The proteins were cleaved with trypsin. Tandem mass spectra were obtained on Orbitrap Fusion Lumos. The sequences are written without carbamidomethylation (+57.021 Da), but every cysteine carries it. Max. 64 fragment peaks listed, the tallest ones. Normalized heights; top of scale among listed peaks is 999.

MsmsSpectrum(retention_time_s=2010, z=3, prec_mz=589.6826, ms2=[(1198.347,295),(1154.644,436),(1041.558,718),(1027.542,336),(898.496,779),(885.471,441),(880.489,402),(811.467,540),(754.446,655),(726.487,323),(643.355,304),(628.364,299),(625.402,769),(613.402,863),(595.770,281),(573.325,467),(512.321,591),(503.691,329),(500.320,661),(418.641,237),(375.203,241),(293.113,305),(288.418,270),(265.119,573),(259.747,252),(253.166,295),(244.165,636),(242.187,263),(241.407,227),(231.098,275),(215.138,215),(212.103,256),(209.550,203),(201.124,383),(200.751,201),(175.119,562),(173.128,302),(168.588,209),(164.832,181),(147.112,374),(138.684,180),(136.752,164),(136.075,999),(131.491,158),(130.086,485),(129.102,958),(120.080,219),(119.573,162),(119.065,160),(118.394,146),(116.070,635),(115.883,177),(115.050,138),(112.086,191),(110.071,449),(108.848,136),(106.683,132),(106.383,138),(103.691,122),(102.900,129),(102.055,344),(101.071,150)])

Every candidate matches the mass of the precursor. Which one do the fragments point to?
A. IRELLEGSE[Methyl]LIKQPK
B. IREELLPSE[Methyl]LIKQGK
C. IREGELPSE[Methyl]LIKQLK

Option: A; peptide: IRELLEGSE[Methyl]LIKQPK.

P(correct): 90%
Peak annotations: 101.07 is imm Q; 102.06 is imm E; 112.09 is imm R-NH3; 129.10 is y1-H2O; 130.09 is y1-NH3; 147.11 is y1; 244.17 is y2; 253.17 is b2-NH3; 500.32 is y4; 512.32 is b4; 613.40 is y5; 625.40 is b5; 628.36 is y11^2; 726.49 is y6; 754.45 is b6; 811.47 is b7; 880.49 is b8-H2O; 898.50 is b8; 1041.56 is b9; 1154.64 is b10